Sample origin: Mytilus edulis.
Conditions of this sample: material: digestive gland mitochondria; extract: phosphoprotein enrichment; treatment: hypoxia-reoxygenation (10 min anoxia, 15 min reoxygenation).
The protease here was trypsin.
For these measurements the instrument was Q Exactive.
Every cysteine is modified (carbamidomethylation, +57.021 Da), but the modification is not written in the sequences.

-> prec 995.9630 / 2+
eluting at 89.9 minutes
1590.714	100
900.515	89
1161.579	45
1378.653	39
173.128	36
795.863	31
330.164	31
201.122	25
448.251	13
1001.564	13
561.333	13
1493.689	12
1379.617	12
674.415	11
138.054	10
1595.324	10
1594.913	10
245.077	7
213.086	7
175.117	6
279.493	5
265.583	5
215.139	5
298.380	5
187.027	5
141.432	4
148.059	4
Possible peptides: {"SLEAPDGCCTPEIISVSR": "very high"}
Modifications: only the fixed ones; Chemical formula: C81H135N23O31S2; Matched intensity: 85%; Bond coverage: 12 of 17; Measured neutral mass: 1989.911 Da
Assigned peaks:
a2+	173.128
y1+	175.117
b2+	201.122
PD internal	213.086
b3+	330.164
y4+	448.251
y5+	561.333
y6+	674.415
y14++	795.863
y8+	900.515
y9+	1001.564
y10+	1161.579
y12+	1378.653
y13+	1493.689
y14+	1590.714